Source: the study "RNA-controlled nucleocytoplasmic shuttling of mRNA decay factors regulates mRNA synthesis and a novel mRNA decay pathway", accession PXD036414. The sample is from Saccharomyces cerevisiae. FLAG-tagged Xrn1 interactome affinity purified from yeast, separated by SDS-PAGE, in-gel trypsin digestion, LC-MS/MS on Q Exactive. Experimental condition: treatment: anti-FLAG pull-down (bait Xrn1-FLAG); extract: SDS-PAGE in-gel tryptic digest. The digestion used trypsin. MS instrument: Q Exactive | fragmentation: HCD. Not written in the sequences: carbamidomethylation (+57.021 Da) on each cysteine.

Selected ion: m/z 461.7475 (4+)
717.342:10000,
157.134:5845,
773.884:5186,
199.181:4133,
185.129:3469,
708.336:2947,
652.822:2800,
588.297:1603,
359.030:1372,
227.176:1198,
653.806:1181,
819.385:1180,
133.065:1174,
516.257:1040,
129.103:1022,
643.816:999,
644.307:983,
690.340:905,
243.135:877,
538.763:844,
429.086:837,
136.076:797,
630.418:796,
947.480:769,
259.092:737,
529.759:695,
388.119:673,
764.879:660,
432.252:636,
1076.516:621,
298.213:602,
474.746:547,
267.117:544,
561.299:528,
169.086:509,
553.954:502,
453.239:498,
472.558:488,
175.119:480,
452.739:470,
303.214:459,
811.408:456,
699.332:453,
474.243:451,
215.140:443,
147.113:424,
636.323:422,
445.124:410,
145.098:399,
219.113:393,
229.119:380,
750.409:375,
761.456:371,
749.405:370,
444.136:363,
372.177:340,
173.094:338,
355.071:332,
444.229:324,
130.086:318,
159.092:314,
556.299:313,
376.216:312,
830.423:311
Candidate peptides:
1. LALIEEVEKEEEERK | 0.99
Mods: none
Elemental formula: C79H134N20O30
Monoisotopic mass: 1842.9575 Da
Precursor mass error: +1.9 ppm
Explained intensity: 77%
Bond coverage: 13 of 14
From protein: Protein KRI1 (KRI1, P42846)
Precursor neutral mass: 1842.961 Da
Peak annotations: 129.10: y1-18; 130.09: y1-17; 147.11: y1; 157.13: a2; 185.13: b2; 199.18: int(LI-28); 215.14: int(IE-28); 227.18: int(LI); 229.12: int(EV); 243.14: int(IE); 259.09: int(EE); 298.21: b3; 303.21: y2; 372.18: int(IEE); 432.25: y3; 474.24: y7(2+); 516.26: y12(3+); 529.76: y8-18(2+); 538.76: y8(2+); 553.95: y13(3+); 561.30: y4; 588.30: y9(2+); 643.82: y10-18(2+); 644.31: y10-17(2+); 652.82: y10(2+); 690.34: y5; 708.34: y11-18(2+); 717.34: y11(2+); 764.88: y12-18(2+); 773.88: y12(2+); 819.39: y6; 830.42: y13(2+); 947.48: y7; 1076.52: y8